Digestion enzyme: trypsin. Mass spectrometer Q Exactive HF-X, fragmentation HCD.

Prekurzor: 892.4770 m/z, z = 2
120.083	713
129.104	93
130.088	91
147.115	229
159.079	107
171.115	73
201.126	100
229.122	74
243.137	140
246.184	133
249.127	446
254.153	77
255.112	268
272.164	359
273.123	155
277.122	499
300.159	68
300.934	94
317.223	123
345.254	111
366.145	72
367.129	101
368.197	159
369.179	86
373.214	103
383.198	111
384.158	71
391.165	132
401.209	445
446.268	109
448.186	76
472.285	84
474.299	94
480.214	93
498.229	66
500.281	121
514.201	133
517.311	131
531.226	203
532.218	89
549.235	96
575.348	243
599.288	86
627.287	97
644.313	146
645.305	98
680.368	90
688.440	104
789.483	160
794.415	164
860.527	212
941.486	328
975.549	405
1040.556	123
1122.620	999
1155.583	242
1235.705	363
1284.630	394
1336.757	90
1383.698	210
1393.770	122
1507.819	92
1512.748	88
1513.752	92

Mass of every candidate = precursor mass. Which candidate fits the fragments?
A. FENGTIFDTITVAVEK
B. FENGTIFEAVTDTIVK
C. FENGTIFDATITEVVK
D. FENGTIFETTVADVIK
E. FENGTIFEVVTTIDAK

C. The counts of b and y ions that match are 12 for A, 13 for B, 16 for C, 12 for D and 12 for E.

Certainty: almost certain, 99%
Fragment annotation: 120.083 is F immonium, 129.104 is y1-H2O, 130.088 is y1-NH3, 147.115 is y1, 201.126 is int. EV-CO, 229.122 is int. EV, 246.184 is y2, 249.127 is a2, 255.112 is int. NGT-H2O, 273.123 is int. NGT, 277.122 is b2, 345.254 is y3, 391.165 is b3, 448.186 is b4, 474.299 is y4, 531.226 is b5-H2O, 549.235 is b5, 575.348 is y5, 644.313 is b6-H2O, 688.440 is y6, 789.483 is y7, 860.527 is y8, 975.549 is y9, 1122.620 is y10, 1235.705 is y11, 1336.757 is y12, 1393.770 is y13, 1507.819 is y14
Another precursor seems to contribute: TGIEVEDVFNYAEGIK (2+, m/z 892.45): 159.079 is b2, 272.164 is b3, 317.223 is y3, 401.209 is b4, 446.268 is y4, 500.281 is b5, 680.368 is y6, 794.415 is y7, 941.486 is y8, 1040.556 is y9, 1155.583 is y10, 1284.630 is y11, 1383.698 is y12, 1512.748 is y13